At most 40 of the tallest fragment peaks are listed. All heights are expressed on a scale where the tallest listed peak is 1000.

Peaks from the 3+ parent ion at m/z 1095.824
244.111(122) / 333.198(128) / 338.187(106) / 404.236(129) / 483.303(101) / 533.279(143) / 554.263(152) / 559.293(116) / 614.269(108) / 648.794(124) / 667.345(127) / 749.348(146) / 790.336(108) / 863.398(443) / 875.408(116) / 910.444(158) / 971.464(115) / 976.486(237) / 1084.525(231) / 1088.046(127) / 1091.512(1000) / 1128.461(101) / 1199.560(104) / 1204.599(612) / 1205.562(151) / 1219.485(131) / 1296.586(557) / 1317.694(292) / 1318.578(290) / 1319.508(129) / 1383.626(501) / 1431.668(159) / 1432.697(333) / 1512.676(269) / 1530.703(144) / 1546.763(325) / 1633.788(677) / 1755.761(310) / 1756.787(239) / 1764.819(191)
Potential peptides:
  APC(cam)ISC(cam)TPDGC(cam)VLVGWESPDSSGADISEYR, probability 0.90
PTMs: carbamidomethylation on C3, carbamidomethylation on C6 and carbamidomethylation on C11; Chemical formula: C137H209N37O51S3; Monoisotopic mass: 3284.4060 Da; Explained intensity: 31%; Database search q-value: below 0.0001; Organism: Homo sapiens; Measured neutral mass: 3284.450 Da
Peak identities: {"y2": 338.19, "y4": 554.26, "y12(2+)": 648.79, "y5": 667.35, "b7": 790.34, "y8": 910.44, "y10": 1084.53, "b11": 1219.49, "y12": 1296.59, "y13": 1383.63, "b14-H2O": 1512.68, "b14": 1530.70, "y16": 1755.76}

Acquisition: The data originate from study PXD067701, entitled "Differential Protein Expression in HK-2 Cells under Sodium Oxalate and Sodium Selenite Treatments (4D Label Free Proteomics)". This sample is of Homo sapiens origin. Sample conditions: strain: HK-2; material: cells. Peptides were generated by digestion with trypsin. Fragmentation by HCD; spectra measured on Q Exactive.